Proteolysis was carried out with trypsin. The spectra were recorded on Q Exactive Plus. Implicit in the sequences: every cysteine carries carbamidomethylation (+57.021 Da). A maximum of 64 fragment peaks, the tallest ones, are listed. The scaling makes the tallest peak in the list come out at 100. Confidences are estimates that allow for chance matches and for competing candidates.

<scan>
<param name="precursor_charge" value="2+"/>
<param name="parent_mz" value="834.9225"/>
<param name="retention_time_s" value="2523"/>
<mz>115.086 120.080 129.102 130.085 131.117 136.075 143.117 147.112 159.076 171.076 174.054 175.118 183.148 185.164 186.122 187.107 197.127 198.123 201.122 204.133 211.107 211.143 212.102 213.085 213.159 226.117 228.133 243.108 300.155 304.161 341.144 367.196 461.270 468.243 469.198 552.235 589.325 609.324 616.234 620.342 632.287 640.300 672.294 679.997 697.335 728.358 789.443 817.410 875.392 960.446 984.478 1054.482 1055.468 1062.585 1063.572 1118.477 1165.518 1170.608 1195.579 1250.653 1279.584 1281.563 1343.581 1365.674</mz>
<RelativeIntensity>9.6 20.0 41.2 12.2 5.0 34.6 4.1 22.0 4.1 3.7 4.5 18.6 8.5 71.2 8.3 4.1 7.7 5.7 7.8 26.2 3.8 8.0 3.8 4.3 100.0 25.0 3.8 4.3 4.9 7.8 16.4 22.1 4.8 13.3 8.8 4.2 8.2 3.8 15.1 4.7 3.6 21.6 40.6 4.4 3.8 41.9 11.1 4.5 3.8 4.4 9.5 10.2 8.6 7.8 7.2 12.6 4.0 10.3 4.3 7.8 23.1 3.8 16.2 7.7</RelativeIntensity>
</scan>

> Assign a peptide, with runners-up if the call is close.
IVLPQDQM(ox)PYTYGK (prob. 99%)

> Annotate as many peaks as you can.
- 129.102: y1-H2O
- 130.085: y1-NH3
- 136.075: imm Y
- 147.112: y1
- 183.148: internal LP-CO
- 185.164: a2
- 186.122: y2-H2O
- 187.107: y2-NH3
- 198.123: internal PQ-CO
- 204.133: y2
- 211.143: internal LP
- 213.159: b2
- 226.117: internal PQ
- 341.144: internal PQD
- 367.196: y3
- 468.243: y4
- 469.198: internal PQDQ
- 616.234: internal PQDQM(ox)
- 640.300: y11-CH4SO²⁺
- 672.294: y11²⁺
- 728.358: y6
- 875.392: y7
- 1054.482: y9-CH4SO
- 1118.477: y9
- 1279.584: y11-CH4SO
- 1343.581: y11

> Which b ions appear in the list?
b2.